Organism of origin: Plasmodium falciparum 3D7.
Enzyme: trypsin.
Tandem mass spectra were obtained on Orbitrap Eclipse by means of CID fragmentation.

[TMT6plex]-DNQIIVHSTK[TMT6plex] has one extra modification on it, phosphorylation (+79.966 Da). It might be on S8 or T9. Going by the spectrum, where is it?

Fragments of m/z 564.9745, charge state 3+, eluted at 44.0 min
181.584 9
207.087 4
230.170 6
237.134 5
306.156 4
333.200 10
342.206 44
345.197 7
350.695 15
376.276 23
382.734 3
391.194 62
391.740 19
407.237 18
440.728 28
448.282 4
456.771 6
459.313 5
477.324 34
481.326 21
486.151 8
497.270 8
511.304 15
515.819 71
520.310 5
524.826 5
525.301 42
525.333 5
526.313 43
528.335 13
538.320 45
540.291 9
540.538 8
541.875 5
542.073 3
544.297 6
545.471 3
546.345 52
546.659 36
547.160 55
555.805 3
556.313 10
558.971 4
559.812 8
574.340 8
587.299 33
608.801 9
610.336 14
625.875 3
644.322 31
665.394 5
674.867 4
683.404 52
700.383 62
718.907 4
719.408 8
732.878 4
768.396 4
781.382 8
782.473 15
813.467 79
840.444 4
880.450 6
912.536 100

It is S8, and not T9, that fits y2 at 477.324 and b8^2+ at 608.801. The site is S8, and the peptide is written [TMT6plex]-DNQIIVHS[Phospho]TK[TMT6plex].

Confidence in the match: 0.99
Explained peaks: 230.170 intact tag, 237.134 int VH, 342.206 y4-H3PO4^2+, 345.197 b1, 376.276 y1, 391.194 y4^2+, 391.740 y5-H3PO4^2+, 440.728 y5^2+, 448.282 y6-H3PO4^2+, 459.313 y2-H2O, 477.324 y2, 497.270 y6^2+, 525.301 b7^2+, 546.345 y3-H3PO4, 558.971 precursor-H2O^3+, 559.812 b8-H3PO4^2+, 587.299 b3, 608.801 b8^2+, 610.336 b9-H3PO4^2+, 625.875 y9-H3PO4^2+, 644.322 y3, 674.867 y9^2+, 683.404 y4-H3PO4, 700.383 b4, 781.382 y4, 782.473 y5-H3PO4, 813.467 b5, 880.450 y5, 912.536 b6